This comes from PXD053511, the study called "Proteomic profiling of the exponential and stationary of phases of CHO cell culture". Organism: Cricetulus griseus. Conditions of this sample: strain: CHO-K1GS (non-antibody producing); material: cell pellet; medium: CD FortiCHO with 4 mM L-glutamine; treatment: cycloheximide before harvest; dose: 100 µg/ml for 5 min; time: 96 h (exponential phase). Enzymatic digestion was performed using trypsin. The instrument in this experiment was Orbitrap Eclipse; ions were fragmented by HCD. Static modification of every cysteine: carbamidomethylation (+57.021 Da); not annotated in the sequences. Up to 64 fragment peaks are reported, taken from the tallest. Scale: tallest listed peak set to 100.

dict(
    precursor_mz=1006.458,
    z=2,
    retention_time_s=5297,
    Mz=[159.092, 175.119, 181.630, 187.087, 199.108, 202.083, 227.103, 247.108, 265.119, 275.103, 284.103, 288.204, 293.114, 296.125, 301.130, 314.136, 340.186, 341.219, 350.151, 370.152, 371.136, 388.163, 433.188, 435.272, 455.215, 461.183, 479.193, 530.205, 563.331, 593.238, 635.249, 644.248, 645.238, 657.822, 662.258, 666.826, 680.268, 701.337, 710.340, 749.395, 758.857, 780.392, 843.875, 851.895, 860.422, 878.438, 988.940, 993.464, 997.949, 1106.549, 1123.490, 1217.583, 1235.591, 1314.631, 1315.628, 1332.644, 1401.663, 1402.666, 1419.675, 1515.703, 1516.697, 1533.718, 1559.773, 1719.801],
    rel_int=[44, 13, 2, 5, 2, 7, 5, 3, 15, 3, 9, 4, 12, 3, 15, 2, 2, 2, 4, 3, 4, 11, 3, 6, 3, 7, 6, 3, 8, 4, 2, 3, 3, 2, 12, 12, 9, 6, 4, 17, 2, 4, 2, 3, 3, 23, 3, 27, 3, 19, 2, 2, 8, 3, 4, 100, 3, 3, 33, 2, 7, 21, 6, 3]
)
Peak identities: 175.119: y1 | 288.204: y2 | 435.272: y3 | 563.331: y4 | 749.395: y6 | 878.438: y7 | 993.464: y8 | 1106.549: y9 | 1235.591: y10 | 1332.644: y11 | 666.826: y11++ | 1419.675: y12 | 710.340: y12++ | 1533.718: y13 | 1719.801: y14 | 293.114: b2 | 479.193: b3 | 593.238: b4 | 680.268: b5 | 860.422: y7-H2O | 1217.583: y10-H2O | 1314.631: y11-H2O | 1315.628: y11-NH3 | 657.822: y11-H2O++ | 1401.663: y12-H2O | 701.337: y12-H2O++ | 1515.703: y13-H2O | 1516.697: y13-NH3 | 758.857: y13-NH3++ | 851.895: y14-NH3++ | 275.103: b2-H2O | 461.183: b3-H2O | 662.258: b5-H2O | 265.119: a2 | 997.949: precursor-NH3++ | 199.108: internal PE-CO | 202.083: internal NS | 227.103: internal PE | 296.125: internal SPE-H2O | 301.130: internal WN | 314.136: internal SPE | 340.186: internal PEL | 350.151: internal YW | 370.152: internal WNS-H2O | 388.163: internal WNS | 455.215: internal PELD | 159.092: immonium W | 1402.666: y12-H2O isotope
Putative IDs:
1. EYWNSPELDEGEQFLR: near certain
Elemental formula: C90H126N22O31
Calculated mass: 2010.8959 Da
Explained intensity: 90%
Cleavages seen: 13 of 15
Observed mass: 2010.901 Da
Residues the ladder does not order: E1-Y2, G11-E12